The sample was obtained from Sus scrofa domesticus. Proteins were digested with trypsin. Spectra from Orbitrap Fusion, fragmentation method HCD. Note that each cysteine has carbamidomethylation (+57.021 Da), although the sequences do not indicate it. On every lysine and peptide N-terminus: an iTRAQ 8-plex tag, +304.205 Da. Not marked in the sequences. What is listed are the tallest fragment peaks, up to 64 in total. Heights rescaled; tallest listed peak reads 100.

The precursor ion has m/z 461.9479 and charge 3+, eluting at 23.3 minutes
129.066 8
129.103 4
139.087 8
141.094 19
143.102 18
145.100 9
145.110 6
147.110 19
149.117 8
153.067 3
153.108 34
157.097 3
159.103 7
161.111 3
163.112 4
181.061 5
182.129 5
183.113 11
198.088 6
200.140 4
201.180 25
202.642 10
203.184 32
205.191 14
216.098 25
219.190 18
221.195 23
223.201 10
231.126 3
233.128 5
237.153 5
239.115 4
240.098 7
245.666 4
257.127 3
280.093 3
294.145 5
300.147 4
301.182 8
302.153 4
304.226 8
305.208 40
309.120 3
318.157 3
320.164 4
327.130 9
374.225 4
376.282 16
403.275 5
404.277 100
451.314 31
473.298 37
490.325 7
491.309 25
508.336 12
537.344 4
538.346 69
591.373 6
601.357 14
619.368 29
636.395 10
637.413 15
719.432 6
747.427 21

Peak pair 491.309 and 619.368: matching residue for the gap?
Gap of 128.059 observed, consistent with residue mass 128.059 for glutamine (Q).

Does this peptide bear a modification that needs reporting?
None to report.

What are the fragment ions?
404.28 = b(1), 538.35 = y(2), 305.21 = intact tag, 473.30 = b(2)-H2O, 451.31 = y(1), 619.37 = b(3), 491.31 = b(2), 216.10 = internal SQ, 747.43 = b(4), 376.28 = a(1), 637.41 = y(3), 601.36 = b(3)-H2O, 719.43 = a(4), 591.37 = a(3), 198.09 = internal SQ-H2O

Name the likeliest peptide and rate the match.
  VSQQVSK - 0.99

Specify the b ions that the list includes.
b1, b2, b3 and b4.

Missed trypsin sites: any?
There are none.

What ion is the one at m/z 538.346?
m/z 538.346 is identified as y(2), representing the last 2 residues (SK), charge 1+.